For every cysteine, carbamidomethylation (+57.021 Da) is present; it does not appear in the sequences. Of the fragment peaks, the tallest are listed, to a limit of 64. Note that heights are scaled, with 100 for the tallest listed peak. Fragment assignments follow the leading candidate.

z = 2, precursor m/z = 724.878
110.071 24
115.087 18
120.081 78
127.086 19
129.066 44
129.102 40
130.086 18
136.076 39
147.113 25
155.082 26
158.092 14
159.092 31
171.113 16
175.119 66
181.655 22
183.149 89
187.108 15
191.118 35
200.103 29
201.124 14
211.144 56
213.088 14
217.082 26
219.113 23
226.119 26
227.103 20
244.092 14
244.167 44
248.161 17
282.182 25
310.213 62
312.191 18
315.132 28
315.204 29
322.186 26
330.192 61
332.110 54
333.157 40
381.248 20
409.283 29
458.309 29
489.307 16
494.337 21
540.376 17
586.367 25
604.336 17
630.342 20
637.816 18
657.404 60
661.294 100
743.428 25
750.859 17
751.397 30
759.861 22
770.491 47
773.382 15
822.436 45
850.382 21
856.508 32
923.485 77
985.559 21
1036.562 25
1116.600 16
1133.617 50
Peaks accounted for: y1 147.113; y2 244.167; y3 315.204; y6 630.342; y7 743.428; y8 856.508; y9 985.559; y10 1116.600; b2 219.113; b3 333.157; y1-H2O 129.102; y1-NH3 130.086; a2 191.118; imm. F 120.081
Best hit: FANMELLESVAPK
How sure: firm
Mods: none
Theoretical neutral mass: 1447.7381 Da
Cleavages seen: 9 of 12
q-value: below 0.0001
Protein: UPF0353 protein Rv1481 (Rv1481, P9WFJ7)
Position in protein: 47-59
Taxon: Mycobacterium tuberculosis
Neutral mass: 1447.741 Da
Residues whose order the peaks leave open: F1-A2, E8-V10
Another precursor seems to contribute: GAADPLTAFDQLTK, charge 2, m/z 724.38; its peaks: b2 129.066; b3 200.103; y2 248.161; b4 315.132; y4 489.307; y5 604.336; y6 751.397; y7 822.436; y8 923.485; y10 1133.617

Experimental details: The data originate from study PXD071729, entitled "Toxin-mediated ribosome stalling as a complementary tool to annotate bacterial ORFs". Species: Mycobacterium tuberculosis H37Rv. Protease: trypsin. For these measurements the instrument was Orbitrap Eclipse.